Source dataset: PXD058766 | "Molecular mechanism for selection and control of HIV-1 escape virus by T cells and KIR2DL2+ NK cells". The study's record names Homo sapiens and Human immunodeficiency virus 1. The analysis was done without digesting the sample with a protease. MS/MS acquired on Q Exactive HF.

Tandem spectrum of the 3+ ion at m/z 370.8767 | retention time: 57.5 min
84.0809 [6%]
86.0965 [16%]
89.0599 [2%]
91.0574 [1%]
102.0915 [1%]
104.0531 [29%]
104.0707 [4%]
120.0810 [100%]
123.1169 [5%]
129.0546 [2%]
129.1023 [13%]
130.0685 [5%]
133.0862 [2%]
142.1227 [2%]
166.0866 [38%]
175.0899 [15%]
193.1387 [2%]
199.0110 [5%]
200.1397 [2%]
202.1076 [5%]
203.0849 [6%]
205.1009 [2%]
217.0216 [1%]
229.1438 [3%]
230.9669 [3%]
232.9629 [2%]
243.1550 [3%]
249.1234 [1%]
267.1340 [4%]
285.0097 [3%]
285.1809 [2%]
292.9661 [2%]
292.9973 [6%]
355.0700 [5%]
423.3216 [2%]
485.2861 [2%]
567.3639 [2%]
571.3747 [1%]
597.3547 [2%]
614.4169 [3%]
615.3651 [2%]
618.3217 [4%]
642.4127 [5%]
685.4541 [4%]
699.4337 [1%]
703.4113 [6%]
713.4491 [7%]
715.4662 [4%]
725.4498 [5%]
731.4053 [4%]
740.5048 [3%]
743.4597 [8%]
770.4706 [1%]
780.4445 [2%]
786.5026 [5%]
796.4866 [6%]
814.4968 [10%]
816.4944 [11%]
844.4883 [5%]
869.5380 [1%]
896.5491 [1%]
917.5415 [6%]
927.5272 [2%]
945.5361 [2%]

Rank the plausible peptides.
MAKMRLLTF (99%)

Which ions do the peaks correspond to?
120.0810 [immonium F], 166.0866 [y1], 104.0531 [immonium M], 86.0965 [immonium L/I], 175.0899 [a2], 816.4944 [a7], 703.4113 [a6], 84.0809 [immonium K-NH3], 917.5415 [a8], 203.0849 [b2], 844.4883 [b7], 267.1340 [y2], 731.4053 [b6], 618.3217 [b5], 945.5361 [b8], 780.4445 [y6], 927.5272 [b8-H2O], 200.1397 [internal AK], 249.1234 [y2-H2O]